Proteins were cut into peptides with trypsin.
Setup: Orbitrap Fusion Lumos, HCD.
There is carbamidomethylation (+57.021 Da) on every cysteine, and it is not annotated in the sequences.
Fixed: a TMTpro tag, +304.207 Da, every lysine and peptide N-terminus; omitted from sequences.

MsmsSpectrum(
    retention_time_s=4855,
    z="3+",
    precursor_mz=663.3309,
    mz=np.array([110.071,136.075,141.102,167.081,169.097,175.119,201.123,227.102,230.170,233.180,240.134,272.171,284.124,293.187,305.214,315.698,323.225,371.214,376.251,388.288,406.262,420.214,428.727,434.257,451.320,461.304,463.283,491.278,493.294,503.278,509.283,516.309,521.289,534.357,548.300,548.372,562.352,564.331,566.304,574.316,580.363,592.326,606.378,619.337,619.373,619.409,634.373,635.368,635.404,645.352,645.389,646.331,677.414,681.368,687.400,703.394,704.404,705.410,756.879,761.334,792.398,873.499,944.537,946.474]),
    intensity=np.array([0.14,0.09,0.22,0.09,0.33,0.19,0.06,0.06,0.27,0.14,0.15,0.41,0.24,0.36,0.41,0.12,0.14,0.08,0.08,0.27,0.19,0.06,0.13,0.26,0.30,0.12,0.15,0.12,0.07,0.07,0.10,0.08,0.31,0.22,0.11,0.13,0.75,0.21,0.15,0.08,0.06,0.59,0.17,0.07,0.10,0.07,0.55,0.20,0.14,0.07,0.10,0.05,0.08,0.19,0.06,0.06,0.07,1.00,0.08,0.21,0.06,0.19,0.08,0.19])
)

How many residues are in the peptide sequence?
Peptide length = 17 residues.

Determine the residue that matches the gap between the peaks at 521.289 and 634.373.
The peaks are 113.084 apart, matching leucine or isoleucine (L/I) with residue mass 113.084.

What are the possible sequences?
ESLAPAAPADPGPAS(ph)PR
Conf.: 99%

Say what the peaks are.
  705.410 b4
  634.373 b3
  305.214 whole tag
  272.171 y2
  521.289 b2
  434.257 b1
  284.124 internal-PAD
  761.334 y7
  946.474 y10-H3PO4
  873.499 b6
  175.119 y1
  406.262 a1
  606.378 a3
  240.134 internal-APA
  566.304 y6-H3PO4
  509.283 y5-H3PO4
  944.537 b7
  677.414 a4
  493.294 a2
  503.278 b2-H2O
  687.400 b4-H2O

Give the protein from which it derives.
N-terminal EF-hand calcium-binding protein 2 (NECAB2, Q7Z6G3), residues 43 to 59.

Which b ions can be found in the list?
b1, b2, b3, b4, b6 and b7.